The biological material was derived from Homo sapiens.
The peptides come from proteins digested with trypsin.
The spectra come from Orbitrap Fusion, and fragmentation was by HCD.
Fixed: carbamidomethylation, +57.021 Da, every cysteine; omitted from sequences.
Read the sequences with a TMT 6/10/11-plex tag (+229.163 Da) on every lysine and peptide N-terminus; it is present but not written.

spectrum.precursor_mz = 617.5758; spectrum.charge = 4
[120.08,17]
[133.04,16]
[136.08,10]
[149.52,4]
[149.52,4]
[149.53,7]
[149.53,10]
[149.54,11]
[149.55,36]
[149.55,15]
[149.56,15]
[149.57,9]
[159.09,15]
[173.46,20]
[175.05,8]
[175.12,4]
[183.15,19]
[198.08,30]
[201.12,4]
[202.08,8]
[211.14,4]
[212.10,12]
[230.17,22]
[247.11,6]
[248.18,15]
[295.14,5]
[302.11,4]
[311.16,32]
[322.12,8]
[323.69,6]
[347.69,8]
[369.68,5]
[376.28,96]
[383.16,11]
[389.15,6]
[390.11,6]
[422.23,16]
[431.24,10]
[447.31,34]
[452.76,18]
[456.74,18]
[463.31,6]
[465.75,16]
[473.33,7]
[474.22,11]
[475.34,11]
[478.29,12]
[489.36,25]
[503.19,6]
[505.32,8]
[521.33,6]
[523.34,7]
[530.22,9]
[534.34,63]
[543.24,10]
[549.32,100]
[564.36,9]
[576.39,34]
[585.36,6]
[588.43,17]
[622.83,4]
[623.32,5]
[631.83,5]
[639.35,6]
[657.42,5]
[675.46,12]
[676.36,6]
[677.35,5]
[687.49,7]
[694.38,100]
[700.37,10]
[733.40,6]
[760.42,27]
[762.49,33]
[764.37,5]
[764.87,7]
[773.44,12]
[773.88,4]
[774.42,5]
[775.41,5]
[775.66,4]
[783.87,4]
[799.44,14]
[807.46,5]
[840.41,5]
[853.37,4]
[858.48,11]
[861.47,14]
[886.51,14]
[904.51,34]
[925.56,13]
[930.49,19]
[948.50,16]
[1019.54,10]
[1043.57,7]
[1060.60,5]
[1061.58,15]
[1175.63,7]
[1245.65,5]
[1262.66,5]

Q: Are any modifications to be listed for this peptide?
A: No, there is none to report.

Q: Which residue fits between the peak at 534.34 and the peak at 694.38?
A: The peaks are 160.04 apart, matching cysteine (C) with carbamidomethylation with residue mass 160.03.

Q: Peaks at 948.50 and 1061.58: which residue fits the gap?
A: That is a gap of 113.08, so it matches leucine or isoleucine (L/I) (residue mass 113.08).

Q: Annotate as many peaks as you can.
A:
m/z 376.28: y1 +K
m/z 447.31: y2 +A
m/z 534.34: y3 +S
m/z 694.38: y4 +C
m/z 347.69: y4++
m/z 807.46: y5 +I
m/z 904.51: y6 +P
m/z 452.76: y6++
m/z 1019.54: y7 +D
m/z 478.29: b2 +TF
m/z 549.32: b3 +A
m/z 760.42: b5 +PN
m/z 861.47: b6 +T
m/z 948.50: b7 +S
m/z 1061.58: b8 +L
m/z 1175.63: b9 +N
m/z 1262.66: b10 +S
m/z 676.36: y4-H2O
m/z 677.35: y4-NH3
m/z 886.51: y6-H2O
m/z 930.49: b7-H2O
m/z 1043.57: b8-H2O
m/z 521.33: a3
m/z 183.15: internal PI-CO
m/z 201.12: internal SL
m/z 202.08: internal NS
m/z 211.14: internal PI
m/z 212.10: internal PN
m/z 302.11: internal WD
m/z 389.15: internal SWD
m/z 503.19: internal NSWD
m/z 120.08: immonium F
m/z 133.04: immonium C(cam)
m/z 159.09: immonium W
m/z 230.17: whole tag

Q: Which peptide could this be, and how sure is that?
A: TFAPNTSLNSWDPICSAK
P(correct): 99%

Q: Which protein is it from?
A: Sperm-associated microtubule inner protein 4 (SPMIP4, Q8N865), residues 247 to 264.